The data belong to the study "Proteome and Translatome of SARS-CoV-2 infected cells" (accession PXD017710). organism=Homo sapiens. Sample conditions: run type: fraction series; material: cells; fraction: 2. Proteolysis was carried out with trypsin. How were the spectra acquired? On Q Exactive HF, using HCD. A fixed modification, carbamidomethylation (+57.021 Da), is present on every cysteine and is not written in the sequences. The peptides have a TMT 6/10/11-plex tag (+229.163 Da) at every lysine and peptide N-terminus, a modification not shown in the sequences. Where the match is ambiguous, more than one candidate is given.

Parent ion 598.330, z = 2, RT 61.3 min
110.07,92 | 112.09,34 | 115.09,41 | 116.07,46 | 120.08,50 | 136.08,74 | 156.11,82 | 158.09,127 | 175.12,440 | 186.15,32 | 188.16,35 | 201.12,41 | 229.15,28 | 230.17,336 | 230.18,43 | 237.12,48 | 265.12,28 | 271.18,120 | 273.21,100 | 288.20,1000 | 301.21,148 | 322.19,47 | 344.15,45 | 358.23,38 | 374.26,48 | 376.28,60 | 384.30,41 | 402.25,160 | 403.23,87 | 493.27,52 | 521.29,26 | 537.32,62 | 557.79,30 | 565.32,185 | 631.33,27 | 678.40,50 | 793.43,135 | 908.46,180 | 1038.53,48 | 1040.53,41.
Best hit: ATYLDDLR (confidence 0.99)
Bond coverage: 7 of 7
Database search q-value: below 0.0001
From protein: Geranylgeranyl transferase type-2 subunit alpha (RABGGTA, Q92696)
Position in protein: 419-426
Taxon: Homo sapiens
Measured neutral mass: 1194.645 Da
Order not shown by the fragments: none
Peak assignments: 112.09 immonium R-NH3, 136.08 immonium Y, 158.09 y1-NH3, 175.12 y1, 230.17 tag ion, 237.12 int TY-CO, 265.12 int TY, 271.18 y2-NH3, 273.21 a1, 288.20 y2, 301.21 b1, 344.15 int LDD, 374.26 a2, 402.25 b2, 403.23 y3, 537.32 a3, 565.32 b3, 678.40 b4, 793.43 b5, 908.46 b6